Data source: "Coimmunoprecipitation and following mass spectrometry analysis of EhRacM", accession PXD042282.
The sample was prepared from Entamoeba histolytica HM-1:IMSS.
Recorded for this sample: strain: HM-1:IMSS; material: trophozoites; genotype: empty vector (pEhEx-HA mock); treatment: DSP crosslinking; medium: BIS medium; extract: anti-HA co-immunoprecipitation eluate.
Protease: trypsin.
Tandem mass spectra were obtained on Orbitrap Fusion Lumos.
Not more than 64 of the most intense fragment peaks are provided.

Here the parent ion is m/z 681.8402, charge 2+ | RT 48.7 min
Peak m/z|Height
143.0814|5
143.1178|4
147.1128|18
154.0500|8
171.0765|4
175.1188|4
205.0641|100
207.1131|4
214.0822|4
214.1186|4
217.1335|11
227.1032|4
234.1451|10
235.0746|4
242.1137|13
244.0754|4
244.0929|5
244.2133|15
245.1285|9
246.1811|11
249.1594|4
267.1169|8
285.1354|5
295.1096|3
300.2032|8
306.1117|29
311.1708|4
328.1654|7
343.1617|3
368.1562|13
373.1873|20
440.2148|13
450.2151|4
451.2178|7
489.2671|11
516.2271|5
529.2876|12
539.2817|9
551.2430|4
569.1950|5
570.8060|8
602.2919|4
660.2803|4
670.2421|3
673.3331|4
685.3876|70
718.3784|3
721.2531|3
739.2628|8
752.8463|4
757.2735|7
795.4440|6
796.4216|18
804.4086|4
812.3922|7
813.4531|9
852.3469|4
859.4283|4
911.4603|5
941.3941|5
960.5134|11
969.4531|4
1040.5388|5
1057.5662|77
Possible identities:
  M(ox)GTPFQPVNEVK: 99%
Modified residues: oxidation on M1
Chemical formula: C60H95N15O19S
Calculated mass: 1361.6649 Da
Mass error: +0.7 ppm
Matched intensity: 69%
Backbone bonds with an ion: 8 of 11
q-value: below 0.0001
Taxon: Entamoeba histolytica
Precursor neutral mass: 1361.666 Da
Peak identities:
147.11 y1
246.18 y2
489.27 y4
685.39 y6
813.45 y7
960.51 y8
1057.57 y9
529.29 y9^2
205.06 b2
306.11 b3
796.42 y7-NH3
1040.54 y9-NH3
570.81 y10-H2O^2
242.11 b3-CH4SO
660.28 b6-H2O
673.33 precursor-NH3^2
214.12 int. VN
217.13 int. PF-CO
244.09 int. NE
245.13 int. PF
311.17 int. PVN
343.16 int. VNE
373.19 int. PFQ
440.21 int. PVNE
539.28 int. PVNEV
Further peaks fit a co-eluting peptide: DNSHDTSIAYINM(ox)NTHDSAAQAISK [z=4] - y2 234.15, b5 569.20, b6 670.24, b7 757.27, b9 941.39